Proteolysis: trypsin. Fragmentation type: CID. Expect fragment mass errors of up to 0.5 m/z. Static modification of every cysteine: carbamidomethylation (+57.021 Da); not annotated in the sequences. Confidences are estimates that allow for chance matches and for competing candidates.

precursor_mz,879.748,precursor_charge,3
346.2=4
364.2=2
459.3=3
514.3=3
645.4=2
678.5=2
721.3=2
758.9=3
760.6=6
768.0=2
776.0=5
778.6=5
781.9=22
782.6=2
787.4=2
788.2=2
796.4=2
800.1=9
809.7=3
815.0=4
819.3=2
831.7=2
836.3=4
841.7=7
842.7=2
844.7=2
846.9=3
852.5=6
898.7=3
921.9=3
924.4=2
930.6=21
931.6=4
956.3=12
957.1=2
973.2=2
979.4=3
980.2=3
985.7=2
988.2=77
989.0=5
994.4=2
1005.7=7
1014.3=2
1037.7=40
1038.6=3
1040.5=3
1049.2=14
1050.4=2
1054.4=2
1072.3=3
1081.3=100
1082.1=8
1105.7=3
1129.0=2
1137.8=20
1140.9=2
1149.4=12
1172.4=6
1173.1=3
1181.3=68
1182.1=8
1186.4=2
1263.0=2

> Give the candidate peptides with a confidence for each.
LYSLSVDNFNEVLEEYPM[Oxidation]M[Oxidation]RR
How sure: high, 99%

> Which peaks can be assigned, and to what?
346.2 [b3-H2O+] | 364.2 [b3+] | 459.3 [b4-H2O+] | 645.4 [b6-H2O+] | 778.6 [b7+] | 781.9 [y19-H2O+++] | 800.1 [y12++] | 930.6 [y14++] | 988.2 [y15++] | 1037.7 [y16++] | 1081.3 [y17++] | 1137.8 [y18++] | 1181.3 [y19++]

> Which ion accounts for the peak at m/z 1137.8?
The signal at m/z 1137.8 is annotated y18++: the last 18 residues (LSVDNFNEVLEEYPMMRR), charge 2+.

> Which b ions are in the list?
b3 and b7.

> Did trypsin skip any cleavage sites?
Missed after R20; count 1.